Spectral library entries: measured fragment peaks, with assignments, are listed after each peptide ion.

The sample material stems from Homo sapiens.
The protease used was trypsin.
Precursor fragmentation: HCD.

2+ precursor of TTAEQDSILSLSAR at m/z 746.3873
101.072 (26) (imm. Q)
102.056 (11) (imm. E)
104.054 (21)
110.072 (100)
120.081 (21)
129.103 (53)
130.087 (44)
136.076 (23)
147.113 (39)
155.082 (8)
155.118 (8)
157.097 (11)
157.134 (12)
158.100 (18)
159.077 (9)
159.092 (12)
171.113 (9)
173.093 (21)
173.129 (9)
175.108 (33) (a(2))
175.119 (54) (y(1))
181.109 (11)
183.113 (10)
183.150 (9)
185.092 (59) (b(2)-H2O)
185.129 (42)
185.165 (28)
200.140 (20)
201.088 (30)
201.124 (16)
203.104 (32) (b(2))
203.122 (67)
209.104 (33)
212.103 (10)
213.160 (12)
227.103 (8)
228.134 (15)
229.118 (10)
231.116 (13)
235.083 (12)
237.135 (9)
239.176 (9)
240.098 (13)
244.093 (11)
244.167 (17)
246.157 (12) (y(2))
252.110 (19)
256.130 (59) (b(3)-H2O)
258.145 (11)
260.106 (8)
261.156 (12)
262.140 (8)
274.140 (12) (b(3))
284.198 (25)
302.135 (8) (int(TAE))
319.162 (18)
329.146 (13) (int(AEQ))
333.189 (33) (y(3))
350.219 (38)
356.194 (12)
365.195 (13)
385.172 (8) (b(4)-H2O)
403.184 (15) (b(4))
421.257 (11)
432.246 (24)
446.273 (20) (y(4))
519.293 (10)
533.306 (74) (y(5))
600.336 (42)
633.255 (13)
639.278 (33)
639.779 (52)
646.389 (80) (y(6))
715.363 (9)
727.345 (9)
759.474 (31) (y(7))
807.358 (8)
846.505 (62) (y(8))
854.436 (10)
876.405 (10)
878.428 (12)
879.429 (15)
884.916 (11)
923.385 (8)
949.464 (20)
961.534 (87) (y(9))
1035.528 (9)
1060.492 (10)
1069.456 (18)
1072.565 (14) (y(10)-NH3)
1077.521 (9)
1089.592 (66) (y(10))
1140.489 (22)
1141.492 (35)
1200.621 (8) (y(11)-H2O)
1201.617 (9) (y(11)-NH3)
1208.567 (12)
1218.633 (36) (y(11))
1278.552 (8)
1289.671 (44) (y(12))
Estimated probability: 0.99

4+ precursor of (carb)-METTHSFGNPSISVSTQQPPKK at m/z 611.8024
110.071 (13) (imm. H)
120.081 (10) (imm. F)
129.066 (4)
129.102 (19) (y(1)-H2O)
130.086 (6) (y(1)-NH3)
136.076 (8)
141.102 (4)
147.113 (14) (y(1))
157.097 (10) (int(PS-CO))
159.113 (15) (int(SV-CO))
167.081 (13) (int(PS-H2O))
173.129 (5) (int(SI-CO))
175.119 (14)
185.092 (9) (int(PS))
187.108 (6) (int(SV))
187.144 (4)
189.087 (6) (int(ST))
201.123 (8) (int(SI))
207.113 (5)
208.108 (4)
219.149 (6)
221.128 (5)
226.155 (14) (int(PK))
230.114 (5) (int(TQ))
231.098 (10) (int(ET))
232.141 (4)
244.165 (7)
247.144 (4)
251.150 (6)
258.145 (7)
274.140 (4) (int(SVS))
275.208 (6) (y(2))
276.101 (17) (a(2))
280.166 (5)
289.133 (10)
293.114 (5)
299.136 (4) (int(NPS))
304.096 (8) (b(2))
308.131 (4)
323.207 (20) (int(PPK))
341.218 (9)
356.639 (4) (b(6)-H2O²⁺)
367.198 (16)
372.260 (16) (y(3))
385.208 (9) (int(PSIS))
396.170 (8)
400.159 (5)
402.173 (6)
405.500 (11)
411.839 (4)
451.302 (4) (y(4)-H2O)
457.258 (5) (y(8)²⁺)
467.689 (4) (b(8)²⁺)
469.312 (100) (y(4))
472.539 (7)
502.200 (7)
505.256 (4)
510.714 (8)
516.196 (9) (b(9)-NH3²⁺)
524.710 (53) (b(9)²⁺)
543.232 (5)
553.289 (5)
554.790 (5)
573.237 (9) (b(10)²⁺)
579.363 (7)
580.349 (8) (y(5)-NH3)
594.245 (7)
594.335 (5)
597.371 (7) (y(5))
599.240 (6)
602.754 (6)
602.815 (5)
607.749 (33) (b(11)-H2O²⁺)
615.256 (4)
616.753 (13) (b(11)²⁺)
699.295 (5)
699.390 (4)
708.405 (7) (y(6)-NH3)
718.371 (10)
745.328 (5)
764.360 (4)
767.401 (4)
811.335 (5)
826.478 (18) (y(7))
856.486 (10)
874.468 (4)
875.463 (6)
911.399 (4)
913.508 (44) (y(8))
934.372 (10) (b(8))
965.477 (5)
971.518 (7)
976.516 (5)
1012.578 (12) (y(9))
1020.421 (5) (a(9))
1031.392 (8) (b(9)-NH3)
1048.412 (46) (b(9))
1099.608 (19) (y(10))
1214.491 (8) (b(11)-H2O)
1232.506 (5) (b(11))
Estimated probability: 0.99

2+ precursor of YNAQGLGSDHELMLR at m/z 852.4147
101.071 (13) (imm. Q)
110.072 (42) (imm. H)
119.049 (6)
120.081 (6)
131.118 (6)
133.128 (6)
136.076 (93) (imm. Y)
136.086 (6)
137.117 (8)
151.139 (5)
155.127 (5)
158.093 (5) (y(1)-NH3)
159.093 (7)
166.061 (7)
171.113 (5) (int(GL))
175.119 (31) (y(1))
181.109 (13)
186.088 (6) (int(NA))
187.108 (6)
192.077 (15)
209.104 (89)
215.140 (5)
233.092 (23)
251.150 (6)
257.125 (13) (int(AQG))
261.087 (21) (b(2)-NH3)
271.179 (5) (y(2)-NH3)
272.176 (6)
278.114 (80) (b(2))
288.202 (7) (y(2))
304.129 (7)
322.188 (53)
349.151 (45) (b(3))
355.208 (5)
360.122 (7)
366.178 (5)
419.244 (19) (y(3))
517.203 (7) (b(5)-NH3)
525.210 (7)
529.255 (6) (y(9)²⁺)
532.328 (18) (y(4))
534.232 (5) (b(5))
582.270 (16)
585.806 (5) (y(10)²⁺)
586.289 (6)
588.304 (6)
614.310 (23) (y(11)²⁺)
630.292 (6) (b(6)-NH3)
647.317 (26) (b(6))
653.347 (7)
660.819 (7)
661.364 (15) (y(5))
669.350 (6)
669.832 (26) (y(12)-NH3²⁺)
670.335 (29) (y(12)-NH3²⁺+i)
678.339 (6) (y(12)²⁺)
695.356 (6)
696.348 (6)
713.860 (25) (y(13)²⁺)
714.358 (34) (y(13)²⁺+i)
762.372 (17) (y(14)-NH3²⁺)
765.392 (18)
776.356 (7)
776.862 (8)
780.425 (6) (y(6)-H2O)
781.413 (6) (y(6)-NH3)
794.384 (6)
798.429 (56) (y(6))
820.911 (14)
823.409 (6)
835.401 (6)
835.892 (5)
843.900 (29) (precursor-NH3²⁺)
882.470 (5)
896.410 (7)
913.452 (23) (y(7))
915.459 (6)
940.492 (5)
1000.489 (24) (y(8))
1001.480 (7)
1030.468 (14)
1040.476 (6) (y(9)-NH3)
1057.508 (100) (y(9))
1059.501 (26)
1117.494 (22)
1123.600 (7)
1170.594 (24) (y(10))
1171.577 (19)
1209.599 (5) (y(11)-H2O)
1227.618 (86) (y(11))
1230.598 (22)
1338.646 (6) (y(12)-NH3)
1355.665 (7) (y(12))
1356.666 (7) (y(12)+i)
1357.652 (6)
1375.564 (6)
1380.704 (5)
1383.690 (7)
1391.663 (5)
1426.690 (13) (y(13))
Estimated probability: 0.99

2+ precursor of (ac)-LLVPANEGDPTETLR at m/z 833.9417
110.337 (1)
129.104 (2)
141.104 (5) (int(PA-CO))
159.094 (2)
169.100 (8) (int(PA))
175.121 (4) (y(1))
182.312 (2)
184.008 (2)
244.096 (3) (int(NE))
250.240 (2)
269.189 (92) (b(2))
276.778 (2)
283.144 (4) (int(PAN))
284.014 (3)
368.260 (10) (b(3))
389.256 (3) (y(3))
412.189 (8) (int(PANE))
549.590 (2)
578.136 (3)
584.238 (14) (int(PANEGD))
650.319 (4) (y(12)²⁺)
699.374 (3) (y(6)-NH3)
716.402 (59) (y(6))
888.449 (10) (y(8))
896.206 (3)
986.052 (3)
1017.506 (4) (y(9))
1023.320 (3)
1131.542 (11) (y(10))
1132.564 (4) (b(11)-NH3)
1202.604 (5)
1203.590 (3)
1299.635 (100) (y(12))
1570.814 (3)
Estimated probability: 0.99

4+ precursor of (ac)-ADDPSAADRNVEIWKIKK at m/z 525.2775
101.071 (7)
102.055 (8) (imm. E)
104.053 (12)
107.086 (8)
110.071 (12)
114.055 (65) (b(1))
114.103 (8)
119.085 (11)
120.081 (16)
129.102 (56) (y(1)-H2O)
130.065 (5)
130.086 (10) (y(1)-NH3)
131.081 (4)
131.129 (100)
134.993 (3)
135.080 (30)
135.122 (24)
136.075 (10)
136.106 (4)
143.118 (4)
147.112 (17) (y(1))
153.133 (7)
157.097 (11)
159.076 (6)
159.091 (14) (imm. W)
166.965 (5)
167.081 (5)
171.112 (5)
173.128 (4)
175.118 (5)
177.090 (5)
185.055 (21)
185.092 (14)
187.108 (4)
201.123 (4)
203.066 (19)
203.120 (5)
213.086 (3)
215.138 (5)
217.136 (7)
229.081 (16) (b(2))
231.060 (22)
238.117 (3)
242.186 (6)
243.133 (4)
244.213 (4)
245.132 (4)
257.196 (4) (y(2)-H2O)
272.175 (4)
275.207 (11) (y(2))
298.154 (4)
300.156 (7)
302.057 (3)
315.182 (6)
353.067 (5)
388.291 (8) (y(3))
406.205 (4)
413.239 (9)
439.502 (5) (y(15)⁴⁺)
439.752 (5) (y(15)⁴⁺+i)
456.254 (11)
470.725 (7)
516.386 (4) (y(4))
537.297 (4)
553.319 (6) (y(14)³⁺)
553.646 (3)
555.324 (9)
567.327 (4)
572.836 (4)
579.663 (11)
579.996 (14)
585.330 (4)
585.667 (66) (y(15)³⁺)
618.013 (3)
624.009 (4) (y(16)³⁺)
624.339 (7) (y(16)³⁺+i)
656.679 (4)
662.350 (7) (y(17)³⁺)
663.019 (5)
692.869 (4)
702.465 (5) (y(5))
741.400 (6)
741.915 (3)
750.438 (10) (y(12)²⁺)
750.937 (11) (y(12)²⁺+i)
752.372 (5)
785.956 (20) (y(13)²⁺)
804.944 (4)
815.548 (4) (y(6))
820.461 (5) (y(14)-H2O²⁺)
820.965 (6) (y(14)-NH3²⁺)
829.471 (29) (y(14)²⁺)
834.458 (4)
877.999 (12) (y(15)²⁺)
878.497 (15) (y(15)²⁺+i)
940.447 (4)
956.484 (3)
1054.528 (3)
1142.544 (4)
1270.630 (4)
Estimated probability: 0.99

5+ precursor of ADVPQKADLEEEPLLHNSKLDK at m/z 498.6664
110.072 (22) (imm. H)
111.045 (5)
115.088 (11)
129.056 (5)
129.103 (47) (y(1)-H2O)
130.051 (5)
130.087 (18) (y(1)-NH3)
141.067 (32)
145.098 (5)
147.114 (30) (y(1))
155.082 (7)
159.077 (18) (a(2))
173.093 (5)
183.150 (31) (int(PL-CO))
187.073 (37) (b(2))
187.108 (16)
198.125 (8) (int(PQ-CO))
199.182 (5)
201.124 (15)
211.145 (31) (int(PL))
215.140 (8) (int(LE-CO))
226.120 (48) (int(PQ))
240.135 (11)
241.083 (23) (int(EE-H2O))
243.136 (9) (int(LE))
251.153 (16) (int(LH))
252.110 (10) (int(HN))
258.147 (8) (a(3))
259.094 (13) (int(EE))
262.141 (22) (y(2))
270.644 (12)
286.140 (16) (b(3))
313.155 (7)
313.190 (16)
327.187 (9)
354.214 (13) (int(PQK))
375.226 (13) (y(3))
377.711 (17)
382.893 (8)
388.899 (20) (y(10)³⁺)
389.231 (24) (y(10)³⁺+i)
391.708 (11)
407.242 (5)
412.226 (13) (y(7)-H2O²⁺)
421.232 (39) (y(7)²⁺)
425.253 (11) (int(PQKA))
443.270 (10)
456.228 (17)
477.243 (10)
477.775 (35) (y(8)²⁺)
509.793 (10)
511.745 (5)
520.752 (15)
522.265 (11)
534.318 (22) (y(9)²⁺)
539.289 (5)
540.281 (28) (int(PQKAD))
547.296 (19)
547.547 (15)
547.797 (26)
548.043 (17)
551.798 (14)
552.048 (28)
553.349 (13)
558.293 (10)
562.311 (9)
569.284 (12)
573.837 (21) (y(10)-H2O²⁺)
582.844 (100) (y(10)²⁺)
590.354 (13) (y(5))
629.352 (5)
638.362 (25) (y(11)-H2O²⁺)
651.314 (19)
653.367 (15) (int(PQKADL))
669.326 (7)
686.373 (10)
687.376 (13) (y(6)-NH3)
691.368 (8)
693.876 (9)
694.368 (7)
695.351 (11)
702.885 (15) (y(12)-H2O²⁺)
703.378 (9) (y(12)-NH3²⁺)
704.398 (40) (y(6))
711.888 (14) (y(12)²⁺)
753.467 (10)
767.403 (14) (y(13)-H2O²⁺)
776.408 (9) (y(13)²⁺)
782.409 (19)
790.459 (5)
823.456 (8)
824.509 (14)
825.427 (12)
832.954 (9) (y(14)²⁺)
841.456 (36) (y(7))
911.451 (12)
916.973 (5) (y(16)-H2O²⁺)
954.545 (14) (y(8))
1018.577 (10)
1164.658 (7)
Estimated probability: 0.99